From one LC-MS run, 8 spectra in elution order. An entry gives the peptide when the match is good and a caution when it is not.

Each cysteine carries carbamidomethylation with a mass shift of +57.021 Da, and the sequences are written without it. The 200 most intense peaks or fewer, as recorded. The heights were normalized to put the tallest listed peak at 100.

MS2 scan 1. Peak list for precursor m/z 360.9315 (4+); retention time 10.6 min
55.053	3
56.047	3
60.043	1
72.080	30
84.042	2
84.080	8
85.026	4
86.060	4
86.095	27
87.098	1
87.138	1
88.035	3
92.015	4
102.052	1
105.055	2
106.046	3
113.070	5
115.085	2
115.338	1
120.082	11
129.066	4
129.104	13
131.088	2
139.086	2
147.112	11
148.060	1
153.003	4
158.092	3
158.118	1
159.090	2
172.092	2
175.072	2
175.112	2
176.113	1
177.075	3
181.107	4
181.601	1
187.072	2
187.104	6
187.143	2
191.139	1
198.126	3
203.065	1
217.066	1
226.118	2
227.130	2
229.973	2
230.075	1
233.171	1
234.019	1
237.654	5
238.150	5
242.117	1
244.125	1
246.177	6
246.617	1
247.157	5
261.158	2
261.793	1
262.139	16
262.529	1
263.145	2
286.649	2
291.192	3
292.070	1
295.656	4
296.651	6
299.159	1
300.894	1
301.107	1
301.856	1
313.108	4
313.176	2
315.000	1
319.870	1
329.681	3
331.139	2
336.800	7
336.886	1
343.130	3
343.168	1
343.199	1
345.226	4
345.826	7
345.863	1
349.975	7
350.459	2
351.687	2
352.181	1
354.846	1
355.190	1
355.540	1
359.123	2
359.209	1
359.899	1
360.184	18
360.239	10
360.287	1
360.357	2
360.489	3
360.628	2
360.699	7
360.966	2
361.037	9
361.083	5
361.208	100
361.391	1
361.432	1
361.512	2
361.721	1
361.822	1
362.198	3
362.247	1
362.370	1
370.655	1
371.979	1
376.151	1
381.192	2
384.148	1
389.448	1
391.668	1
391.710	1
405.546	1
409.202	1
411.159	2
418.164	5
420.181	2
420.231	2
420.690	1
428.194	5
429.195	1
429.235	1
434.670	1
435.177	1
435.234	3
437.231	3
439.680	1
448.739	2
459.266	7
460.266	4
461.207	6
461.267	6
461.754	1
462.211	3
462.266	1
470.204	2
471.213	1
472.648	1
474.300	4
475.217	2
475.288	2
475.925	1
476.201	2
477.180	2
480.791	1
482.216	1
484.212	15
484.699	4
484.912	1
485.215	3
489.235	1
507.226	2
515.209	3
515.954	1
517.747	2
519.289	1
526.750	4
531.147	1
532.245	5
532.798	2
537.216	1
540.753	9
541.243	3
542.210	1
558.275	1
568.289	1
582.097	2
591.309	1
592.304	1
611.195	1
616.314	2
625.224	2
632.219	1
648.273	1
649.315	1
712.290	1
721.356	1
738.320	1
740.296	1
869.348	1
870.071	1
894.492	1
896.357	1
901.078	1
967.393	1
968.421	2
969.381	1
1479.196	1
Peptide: VKDEHGDGELVDK, probability 85%
Modified residues: none
Chemical formula: C60H97N17O24
Explained intensity: 24%
Order taken from the database: V1-D3, E4-E9
Fragment ions:
72.080 → imm(V)
84.080 → imm(K-NH3)
86.095 → imm(L/I)
87.098 → imm(L/I) isotope
129.104 → y1-H2O
147.112 → y1
181.107 → y3++
237.654 → y4++
244.125 → y2-H2O
262.139 → y2
263.145 → y2 isotope
343.199 → b3
359.123 → int. GDGE
474.300 → y4
484.212 → b9++
532.245 → b10-NH3++
540.753 → b10++
541.243 → y10-NH3++

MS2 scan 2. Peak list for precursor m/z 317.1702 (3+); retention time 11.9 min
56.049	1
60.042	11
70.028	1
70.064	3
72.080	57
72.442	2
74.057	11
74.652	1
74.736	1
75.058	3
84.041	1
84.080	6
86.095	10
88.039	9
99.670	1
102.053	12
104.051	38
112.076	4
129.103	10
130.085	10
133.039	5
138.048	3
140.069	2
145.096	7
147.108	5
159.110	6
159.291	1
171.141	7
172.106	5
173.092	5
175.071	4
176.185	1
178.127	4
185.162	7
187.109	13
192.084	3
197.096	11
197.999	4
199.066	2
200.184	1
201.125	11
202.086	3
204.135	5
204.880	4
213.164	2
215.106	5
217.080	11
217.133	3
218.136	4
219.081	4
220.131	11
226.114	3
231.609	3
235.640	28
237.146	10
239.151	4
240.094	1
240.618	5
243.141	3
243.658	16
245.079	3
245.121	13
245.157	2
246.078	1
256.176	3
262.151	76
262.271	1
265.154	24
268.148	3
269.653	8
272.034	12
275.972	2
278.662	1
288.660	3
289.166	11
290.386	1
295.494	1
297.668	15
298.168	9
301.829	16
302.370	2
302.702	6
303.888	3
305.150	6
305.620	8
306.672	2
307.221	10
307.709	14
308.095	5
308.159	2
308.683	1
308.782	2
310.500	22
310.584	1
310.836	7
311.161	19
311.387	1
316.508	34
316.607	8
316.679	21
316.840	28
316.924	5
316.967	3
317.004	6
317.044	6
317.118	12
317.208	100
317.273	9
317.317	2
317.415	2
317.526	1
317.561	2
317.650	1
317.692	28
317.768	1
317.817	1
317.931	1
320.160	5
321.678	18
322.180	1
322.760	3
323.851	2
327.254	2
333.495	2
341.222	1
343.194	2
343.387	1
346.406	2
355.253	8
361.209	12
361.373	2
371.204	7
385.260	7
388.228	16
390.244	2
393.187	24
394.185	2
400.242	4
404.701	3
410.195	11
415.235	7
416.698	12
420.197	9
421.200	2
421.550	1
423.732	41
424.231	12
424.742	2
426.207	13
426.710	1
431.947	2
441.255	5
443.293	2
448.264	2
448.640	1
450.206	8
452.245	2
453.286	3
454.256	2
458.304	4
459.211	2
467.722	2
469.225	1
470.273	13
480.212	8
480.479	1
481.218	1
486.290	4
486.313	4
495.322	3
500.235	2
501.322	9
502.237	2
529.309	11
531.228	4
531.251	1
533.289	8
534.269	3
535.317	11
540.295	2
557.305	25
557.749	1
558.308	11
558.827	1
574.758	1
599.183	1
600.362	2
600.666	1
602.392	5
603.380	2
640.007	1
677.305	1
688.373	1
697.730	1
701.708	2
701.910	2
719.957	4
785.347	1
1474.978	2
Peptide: VRVDSMSR, probability 70%
Fragment ions:
72.080 → imm(V)
88.039 → imm(D)
104.051 → imm(M)
178.127 → b3++
197.096 → y3++
231.609 → y4-H2O++
235.640 → b4++
239.151 → b2-NH3
240.618 → y4++
245.121 → y2-NH3
256.176 → b2
262.151 → y2
311.161 → p-H2O+++
327.254 → a3
371.204 → int. RVD
393.187 → y3
470.273 → b4
529.309 → a5
557.305 → b5
558.308 → b5 isotope
677.305 → y6-NH3

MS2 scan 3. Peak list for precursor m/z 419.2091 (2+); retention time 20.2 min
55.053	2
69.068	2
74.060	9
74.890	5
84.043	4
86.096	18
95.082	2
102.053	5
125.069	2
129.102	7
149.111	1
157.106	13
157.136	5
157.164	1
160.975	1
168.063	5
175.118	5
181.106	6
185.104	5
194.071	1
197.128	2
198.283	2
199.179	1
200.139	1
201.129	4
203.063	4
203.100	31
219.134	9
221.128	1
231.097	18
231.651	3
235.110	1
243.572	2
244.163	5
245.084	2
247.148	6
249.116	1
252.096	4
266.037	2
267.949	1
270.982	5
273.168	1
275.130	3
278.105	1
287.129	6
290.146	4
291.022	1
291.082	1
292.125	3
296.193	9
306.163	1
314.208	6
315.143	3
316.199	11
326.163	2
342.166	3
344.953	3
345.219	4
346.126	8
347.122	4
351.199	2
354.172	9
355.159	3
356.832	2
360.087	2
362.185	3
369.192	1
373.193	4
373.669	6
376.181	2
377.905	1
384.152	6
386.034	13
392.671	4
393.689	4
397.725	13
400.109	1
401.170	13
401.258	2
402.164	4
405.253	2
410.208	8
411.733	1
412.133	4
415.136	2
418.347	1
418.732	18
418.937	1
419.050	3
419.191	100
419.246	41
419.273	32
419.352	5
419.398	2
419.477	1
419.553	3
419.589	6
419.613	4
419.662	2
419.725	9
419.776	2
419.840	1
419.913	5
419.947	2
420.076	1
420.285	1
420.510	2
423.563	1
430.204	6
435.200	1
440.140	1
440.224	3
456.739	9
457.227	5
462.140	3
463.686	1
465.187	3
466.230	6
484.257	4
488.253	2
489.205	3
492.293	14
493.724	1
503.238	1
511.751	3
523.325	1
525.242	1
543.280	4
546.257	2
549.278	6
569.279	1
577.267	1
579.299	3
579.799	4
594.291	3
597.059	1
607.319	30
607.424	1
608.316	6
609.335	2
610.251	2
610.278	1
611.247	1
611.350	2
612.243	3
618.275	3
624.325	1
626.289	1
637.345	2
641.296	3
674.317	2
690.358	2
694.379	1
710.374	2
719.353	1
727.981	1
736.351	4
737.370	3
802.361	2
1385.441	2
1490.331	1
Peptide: TEDFVAR, probability 98%
Modified residues: none
Chemical formula: C36H56N10O13
Explained intensity: 19%
Order taken from the database: V5-A6
Fragment ions:
74.060 → a1
102.053 → imm(E)
157.106 → y1-H2O
175.118 → y1
203.100 → a2
231.097 → b2
345.219 → y3
346.126 → b3
410.208 → p-H2O++
492.293 → y4
607.319 → y5
736.351 → y6

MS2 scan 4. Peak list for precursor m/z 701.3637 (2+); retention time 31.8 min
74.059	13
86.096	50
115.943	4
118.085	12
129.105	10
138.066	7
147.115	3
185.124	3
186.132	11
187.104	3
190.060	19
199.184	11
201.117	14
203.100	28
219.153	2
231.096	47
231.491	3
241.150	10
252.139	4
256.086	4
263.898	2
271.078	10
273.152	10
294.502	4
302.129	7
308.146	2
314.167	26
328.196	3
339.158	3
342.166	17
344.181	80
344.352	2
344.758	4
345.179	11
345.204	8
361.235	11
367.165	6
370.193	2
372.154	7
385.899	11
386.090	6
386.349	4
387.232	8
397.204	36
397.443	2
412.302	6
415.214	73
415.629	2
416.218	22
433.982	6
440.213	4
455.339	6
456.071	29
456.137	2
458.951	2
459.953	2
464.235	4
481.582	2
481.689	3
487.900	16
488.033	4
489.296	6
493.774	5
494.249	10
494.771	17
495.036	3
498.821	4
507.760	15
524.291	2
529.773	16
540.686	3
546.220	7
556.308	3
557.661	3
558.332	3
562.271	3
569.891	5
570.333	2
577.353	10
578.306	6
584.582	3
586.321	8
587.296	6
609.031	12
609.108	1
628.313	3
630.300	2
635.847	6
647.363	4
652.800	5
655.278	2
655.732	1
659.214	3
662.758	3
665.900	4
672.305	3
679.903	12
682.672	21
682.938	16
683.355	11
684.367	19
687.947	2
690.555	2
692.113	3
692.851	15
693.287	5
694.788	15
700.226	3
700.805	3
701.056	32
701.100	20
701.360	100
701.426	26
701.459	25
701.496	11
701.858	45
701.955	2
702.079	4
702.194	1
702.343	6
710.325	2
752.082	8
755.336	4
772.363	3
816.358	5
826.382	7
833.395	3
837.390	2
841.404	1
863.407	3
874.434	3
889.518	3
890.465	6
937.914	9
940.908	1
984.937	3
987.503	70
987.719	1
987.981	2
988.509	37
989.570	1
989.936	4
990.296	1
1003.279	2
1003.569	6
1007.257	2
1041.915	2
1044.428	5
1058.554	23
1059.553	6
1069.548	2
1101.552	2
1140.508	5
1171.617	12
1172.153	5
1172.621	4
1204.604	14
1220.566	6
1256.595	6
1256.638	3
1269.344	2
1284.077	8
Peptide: TELAPDQASQTIK, probability 99%
Modified residues: none
Chemical formula: C59H100N16O23
Explained intensity: 44%
Order taken from the database: T1-E2, D6-Q7, T11-I12
Fragment ions:
74.059 → a1
86.096 → imm(L/I)
147.115 → y1
203.100 → a2
231.096 → b2
314.167 → int. ELA
344.181 → b3
361.235 → y3
397.204 → b4-H2O
415.214 → b4
416.218 → b4 isotope
489.296 → y4
494.249 → y9++
529.773 → y10++
586.321 → y11++
647.363 → y6
692.851 → p-NH3++
701.360 → p++
826.382 → b8
890.465 → y8
987.503 → y9
988.509 → y9 isotope
1058.554 → y10
1059.553 → y10 isotope
1171.617 → y11
1172.621 → y11 isotope

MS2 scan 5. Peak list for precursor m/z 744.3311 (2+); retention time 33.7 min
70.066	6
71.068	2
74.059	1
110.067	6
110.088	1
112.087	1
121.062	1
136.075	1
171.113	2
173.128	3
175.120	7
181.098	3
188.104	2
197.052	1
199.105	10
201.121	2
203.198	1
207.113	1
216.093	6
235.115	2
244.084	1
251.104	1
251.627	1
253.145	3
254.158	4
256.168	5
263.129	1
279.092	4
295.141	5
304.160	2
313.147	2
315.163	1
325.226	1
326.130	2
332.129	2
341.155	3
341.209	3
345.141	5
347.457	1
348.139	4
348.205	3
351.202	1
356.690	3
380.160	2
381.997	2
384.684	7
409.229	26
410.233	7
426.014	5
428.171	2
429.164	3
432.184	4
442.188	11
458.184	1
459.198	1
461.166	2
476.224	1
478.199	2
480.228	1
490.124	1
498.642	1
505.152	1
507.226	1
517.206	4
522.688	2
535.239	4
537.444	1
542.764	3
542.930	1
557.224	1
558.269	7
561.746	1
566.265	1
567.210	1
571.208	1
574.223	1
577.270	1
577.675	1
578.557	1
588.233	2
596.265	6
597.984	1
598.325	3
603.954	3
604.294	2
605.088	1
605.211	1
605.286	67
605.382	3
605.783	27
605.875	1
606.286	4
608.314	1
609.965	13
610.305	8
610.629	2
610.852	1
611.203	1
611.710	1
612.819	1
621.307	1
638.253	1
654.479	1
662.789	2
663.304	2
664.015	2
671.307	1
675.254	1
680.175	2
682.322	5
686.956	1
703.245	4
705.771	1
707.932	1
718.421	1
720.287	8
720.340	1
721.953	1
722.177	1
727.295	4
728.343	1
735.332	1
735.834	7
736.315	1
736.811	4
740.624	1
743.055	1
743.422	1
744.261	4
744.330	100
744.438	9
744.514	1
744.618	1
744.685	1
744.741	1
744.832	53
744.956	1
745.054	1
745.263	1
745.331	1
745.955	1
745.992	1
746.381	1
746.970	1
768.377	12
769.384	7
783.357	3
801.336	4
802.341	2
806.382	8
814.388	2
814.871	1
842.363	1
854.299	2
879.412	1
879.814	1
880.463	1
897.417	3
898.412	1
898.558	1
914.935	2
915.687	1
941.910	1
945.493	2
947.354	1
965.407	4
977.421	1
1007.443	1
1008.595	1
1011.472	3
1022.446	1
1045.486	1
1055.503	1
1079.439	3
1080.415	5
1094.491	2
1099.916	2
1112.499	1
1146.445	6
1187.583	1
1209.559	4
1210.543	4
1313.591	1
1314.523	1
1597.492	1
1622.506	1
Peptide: YDPTNEPFDPHR, probability 99%
Modified residues: none
Chemical formula: C66H90N18O22
Explained intensity: 45%
Order taken from the database: P7-D9, P10-H11
Fragment ions:
70.066 → imm(P)
74.059 → imm(T)
112.087 → imm(R-NH3)
136.075 → imm(Y)
175.120 → y1
251.104 → a2
279.092 → b2
295.141 → int. PTN-H2O
313.147 → int. PTN
345.141 → int. TNE
409.229 → y3
410.233 → y3 isotope
507.226 → y4-NH3
574.223 → b5-NH3
605.286 → y10++
605.783 → y10++ isotope
606.286 → y10++ 2nd isotope
662.789 → y11++
703.245 → b6-NH3
720.287 → b6
735.332 → p-H2O++
744.330 → p++
768.377 → y6
769.384 → y6 isotope
879.412 → y7-H2O
897.417 → y7
1011.472 → y8
1079.439 → b9
1094.491 → y9-H2O
1112.499 → y9
1209.559 → y10

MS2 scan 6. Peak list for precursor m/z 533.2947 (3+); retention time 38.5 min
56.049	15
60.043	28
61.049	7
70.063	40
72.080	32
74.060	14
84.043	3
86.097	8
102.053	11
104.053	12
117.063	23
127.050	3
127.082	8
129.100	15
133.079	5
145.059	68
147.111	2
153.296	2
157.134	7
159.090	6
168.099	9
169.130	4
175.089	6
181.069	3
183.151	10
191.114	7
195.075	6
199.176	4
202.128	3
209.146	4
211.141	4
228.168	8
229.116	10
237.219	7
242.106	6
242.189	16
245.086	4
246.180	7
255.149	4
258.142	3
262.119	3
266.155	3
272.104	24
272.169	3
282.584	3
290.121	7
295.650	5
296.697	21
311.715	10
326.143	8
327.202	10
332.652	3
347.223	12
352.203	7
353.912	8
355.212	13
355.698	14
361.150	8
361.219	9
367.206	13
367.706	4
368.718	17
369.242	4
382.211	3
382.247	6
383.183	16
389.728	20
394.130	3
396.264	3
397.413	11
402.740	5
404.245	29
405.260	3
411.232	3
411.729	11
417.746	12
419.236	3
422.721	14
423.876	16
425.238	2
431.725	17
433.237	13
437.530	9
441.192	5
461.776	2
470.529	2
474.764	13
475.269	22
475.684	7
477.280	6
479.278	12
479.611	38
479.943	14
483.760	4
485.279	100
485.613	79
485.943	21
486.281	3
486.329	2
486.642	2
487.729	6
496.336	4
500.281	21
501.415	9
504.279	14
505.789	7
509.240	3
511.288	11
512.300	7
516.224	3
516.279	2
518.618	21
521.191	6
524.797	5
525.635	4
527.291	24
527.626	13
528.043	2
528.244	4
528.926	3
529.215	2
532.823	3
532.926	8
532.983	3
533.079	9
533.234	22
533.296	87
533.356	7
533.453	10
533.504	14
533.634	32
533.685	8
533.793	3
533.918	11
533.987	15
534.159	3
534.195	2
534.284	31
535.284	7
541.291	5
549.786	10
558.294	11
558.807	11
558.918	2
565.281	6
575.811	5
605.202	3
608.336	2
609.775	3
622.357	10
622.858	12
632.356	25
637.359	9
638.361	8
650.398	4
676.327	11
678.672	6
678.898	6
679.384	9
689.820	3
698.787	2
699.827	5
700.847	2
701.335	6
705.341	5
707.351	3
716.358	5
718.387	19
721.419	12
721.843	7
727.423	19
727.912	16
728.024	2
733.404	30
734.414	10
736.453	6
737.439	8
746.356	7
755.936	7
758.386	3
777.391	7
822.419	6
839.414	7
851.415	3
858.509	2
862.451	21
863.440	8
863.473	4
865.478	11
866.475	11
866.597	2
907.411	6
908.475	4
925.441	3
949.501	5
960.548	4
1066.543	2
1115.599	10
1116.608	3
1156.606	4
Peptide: SGPLKPGVETVEGTVK, probability 90%
Modified residues: none
Chemical formula: C70H120N18O24
Explained intensity: 45%
Order taken from the database: P6-G7, V11-E12
Fragment ions:
60.043 → a1
70.063 → imm(P)
72.080 → imm(V)
74.060 → y1++
84.043 → imm(E-H2O)
86.097 → imm(L/I)
117.063 → a2
127.050 → b2-H2O
129.100 → y1-H2O
145.059 → b2
147.111 → y1
228.168 → y2-H2O
246.180 → y2
258.142 → y5-H2O++
347.223 → y3
367.206 → y7++
367.706 → y7++ isotope
368.718 → b8++
404.245 → y4
422.721 → y8-H2O++
431.725 → y8++
433.237 → b9++
474.764 → b10-H2O++
483.760 → b10++
485.279 → y14+++
485.613 → y14+++ isotope
485.943 → y14+++ 2nd isotope
486.281 → y14+++ 3rd isotope
527.291 → p-H2O+++
527.626 → p-H2O+++ isotope
533.296 → p+++
549.786 → y11-NH3++
558.294 → y11++
622.357 → y12++
622.858 → y12++ isotope
632.356 → y6
637.359 → b7
678.898 → y13++
727.423 → y14++
733.404 → y7
734.414 → y7 isotope
755.936 → y15++
862.451 → y8
865.478 → b9
866.475 → b9 isotope
949.501 → b10-NH3
1115.599 → y11
1116.608 → y11 isotope

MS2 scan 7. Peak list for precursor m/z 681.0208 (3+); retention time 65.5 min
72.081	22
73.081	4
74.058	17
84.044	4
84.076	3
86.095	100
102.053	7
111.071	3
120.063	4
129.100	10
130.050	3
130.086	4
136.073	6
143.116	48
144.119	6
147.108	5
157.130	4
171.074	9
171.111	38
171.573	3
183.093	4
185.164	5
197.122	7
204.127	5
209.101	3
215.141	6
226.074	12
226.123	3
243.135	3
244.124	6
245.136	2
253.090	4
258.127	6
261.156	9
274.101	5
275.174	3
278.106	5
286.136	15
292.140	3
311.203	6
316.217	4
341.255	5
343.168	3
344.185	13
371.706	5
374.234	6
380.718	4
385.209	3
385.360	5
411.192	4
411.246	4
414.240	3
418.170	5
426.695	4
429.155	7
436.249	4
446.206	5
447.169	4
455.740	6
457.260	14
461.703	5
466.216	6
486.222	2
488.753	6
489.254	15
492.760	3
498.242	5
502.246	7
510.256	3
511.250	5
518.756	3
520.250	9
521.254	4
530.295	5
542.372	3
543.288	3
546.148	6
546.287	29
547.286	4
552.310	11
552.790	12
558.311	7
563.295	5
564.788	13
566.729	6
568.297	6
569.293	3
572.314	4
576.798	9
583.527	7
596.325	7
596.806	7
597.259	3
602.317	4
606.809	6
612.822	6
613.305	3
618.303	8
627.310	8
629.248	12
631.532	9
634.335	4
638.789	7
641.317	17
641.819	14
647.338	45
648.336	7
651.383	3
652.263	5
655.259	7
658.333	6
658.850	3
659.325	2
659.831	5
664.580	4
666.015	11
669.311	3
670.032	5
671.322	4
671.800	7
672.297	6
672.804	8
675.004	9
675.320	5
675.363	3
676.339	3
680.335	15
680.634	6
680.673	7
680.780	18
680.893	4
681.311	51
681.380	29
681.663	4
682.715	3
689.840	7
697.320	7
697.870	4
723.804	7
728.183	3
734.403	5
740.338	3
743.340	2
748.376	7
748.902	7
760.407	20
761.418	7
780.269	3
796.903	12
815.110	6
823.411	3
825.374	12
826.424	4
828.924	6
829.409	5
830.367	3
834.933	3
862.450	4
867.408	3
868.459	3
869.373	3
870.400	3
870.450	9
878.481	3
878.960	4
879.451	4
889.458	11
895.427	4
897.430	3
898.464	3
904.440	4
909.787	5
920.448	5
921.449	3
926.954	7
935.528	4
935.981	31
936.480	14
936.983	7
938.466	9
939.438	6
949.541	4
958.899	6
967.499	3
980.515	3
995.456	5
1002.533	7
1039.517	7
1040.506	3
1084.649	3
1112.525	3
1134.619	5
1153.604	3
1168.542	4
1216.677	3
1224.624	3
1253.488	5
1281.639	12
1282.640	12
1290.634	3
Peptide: AVDVSDHTITLELTGDLNK, probability 99%
Modified residues: none
Chemical formula: C87H145N23O33
Explained intensity: 41%
Order taken from the database: A1-V2, S5-T8, N18-K19
Fragment ions:
72.081 → imm(V)
84.044 → imm(E-H2O)
86.095 → imm(L/I)
130.086 → y1-NH3
143.116 → a2
144.119 → a2 isotope
171.111 → b2
243.135 → int. LE
244.124 → y2-NH3
245.136 → y4++
253.090 → int. DH
261.156 → y2
274.101 → int. TGD
286.136 → b3
371.706 → y7-H2O++
374.234 → y3
380.718 → y7++
385.209 → b4
511.250 → b10-H2O++
520.250 → b10++
543.288 → y10-H2O++
546.287 → y5
547.286 → y5 isotope
552.310 → y10++
576.798 → b11++
641.317 → b12++
641.819 → b12++ isotope
647.338 → y6
648.336 → y6 isotope
675.004 → p-H2O+++
697.870 → b13++
748.376 → b14++
760.407 → y7
825.374 → b8
828.924 → y15++
889.458 → y8
920.448 → b9-H2O
921.449 → b9-H2O isotope
926.954 → y17-H2O++
935.981 → y17++
936.480 → y17++ isotope
936.983 → y17++ 2nd isotope
938.466 → b9
1002.533 → y9
1039.517 → b10
1216.677 → y11
1281.639 → b12
1282.640 → b12 isotope

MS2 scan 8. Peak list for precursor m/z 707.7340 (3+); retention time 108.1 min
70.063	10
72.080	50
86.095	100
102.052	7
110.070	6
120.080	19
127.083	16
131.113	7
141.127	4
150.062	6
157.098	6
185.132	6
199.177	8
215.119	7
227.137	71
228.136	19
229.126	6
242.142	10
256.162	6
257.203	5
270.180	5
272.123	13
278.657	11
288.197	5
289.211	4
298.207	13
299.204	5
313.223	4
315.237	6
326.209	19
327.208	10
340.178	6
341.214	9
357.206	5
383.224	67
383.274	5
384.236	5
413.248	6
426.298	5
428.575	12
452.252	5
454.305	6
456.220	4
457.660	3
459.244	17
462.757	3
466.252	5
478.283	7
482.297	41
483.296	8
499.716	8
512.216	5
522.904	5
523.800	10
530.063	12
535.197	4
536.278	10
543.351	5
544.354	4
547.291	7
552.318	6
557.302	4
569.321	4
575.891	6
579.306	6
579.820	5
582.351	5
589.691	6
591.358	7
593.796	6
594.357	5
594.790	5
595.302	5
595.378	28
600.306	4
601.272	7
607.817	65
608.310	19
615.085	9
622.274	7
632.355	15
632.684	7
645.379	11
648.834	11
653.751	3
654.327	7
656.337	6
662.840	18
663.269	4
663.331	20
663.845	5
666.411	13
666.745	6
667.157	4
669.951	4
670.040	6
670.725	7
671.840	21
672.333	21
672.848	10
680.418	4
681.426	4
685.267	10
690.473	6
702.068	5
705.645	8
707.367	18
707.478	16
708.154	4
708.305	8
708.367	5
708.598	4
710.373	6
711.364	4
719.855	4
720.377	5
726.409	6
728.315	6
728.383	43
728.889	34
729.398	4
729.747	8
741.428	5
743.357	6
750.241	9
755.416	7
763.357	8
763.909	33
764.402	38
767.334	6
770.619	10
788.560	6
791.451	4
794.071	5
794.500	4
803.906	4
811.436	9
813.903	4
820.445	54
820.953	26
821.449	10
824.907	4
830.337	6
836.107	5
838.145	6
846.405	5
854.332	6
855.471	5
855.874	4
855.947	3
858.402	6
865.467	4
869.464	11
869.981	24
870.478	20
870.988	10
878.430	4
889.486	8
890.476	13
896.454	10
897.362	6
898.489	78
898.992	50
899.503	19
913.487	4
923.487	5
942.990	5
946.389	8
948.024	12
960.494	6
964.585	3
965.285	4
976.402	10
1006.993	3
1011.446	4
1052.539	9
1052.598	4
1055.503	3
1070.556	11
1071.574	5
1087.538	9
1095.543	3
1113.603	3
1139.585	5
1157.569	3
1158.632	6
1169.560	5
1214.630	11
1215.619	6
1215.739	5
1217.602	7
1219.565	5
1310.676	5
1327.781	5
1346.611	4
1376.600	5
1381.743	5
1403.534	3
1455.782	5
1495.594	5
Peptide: (ac)-ALVGVLALQGSFNEHIAALR, probability 99%
Modified residues: acetylation on the N-terminus
Chemical formula: C96H157N27O27
Explained intensity: 52%
Order taken from the database: A1-L2, N13-E14, I16-A18, L19-R20
Fragment ions:
72.080 → imm(V)
86.095 → imm(L/I)
110.070 → imm(H)
120.080 → imm(F)
157.098 → int. VG
227.137 → b2
256.162 → int. VGV
270.180 → int. LVG
288.197 → y2
298.207 → a3
326.209 → b3
341.214 → int. GVLA
383.224 → b4
413.248 → y4-NH3
482.297 → b5
483.296 → b5 isotope
543.351 → y5
579.306 → y10++
595.378 → b6
607.817 → y11++
632.355 → y18+++
632.684 → y18+++ isotope
662.840 → y12-H2O++
663.331 → y12-NH3++
666.411 → b7
671.840 → y12++
680.418 → y6
681.426 → y6 isotope
728.383 → y13++
728.889 → y13++ isotope
763.909 → y14++
791.451 → y7-H2O
811.436 → y15-H2O++
820.445 → y15++
820.953 → y15++ isotope
821.449 → y15++ 2nd isotope
869.981 → y16++
870.478 → y16++ isotope
870.988 → y16++ 2nd isotope
889.486 → y17-H2O++
898.489 → y17++
898.992 → y17++ isotope
923.487 → y8
948.024 → y18++
964.585 → b10
1052.539 → y9-H2O
1070.556 → y9
1139.585 → y10-H2O
1214.630 → y11
1455.782 → y13

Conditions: The sample under study is from Morus alba. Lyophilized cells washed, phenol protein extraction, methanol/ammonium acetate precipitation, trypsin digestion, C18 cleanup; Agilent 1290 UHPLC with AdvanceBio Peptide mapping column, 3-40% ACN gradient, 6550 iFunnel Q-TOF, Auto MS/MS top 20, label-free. Experimental condition: material: suspension culture cells; extract: total protein, phenol extraction, tryptic digest. The proteins had been digested by trypsin. The instrument was 6550 iFunnel Q-TOF LC/MS, and the fragmentation method was CID.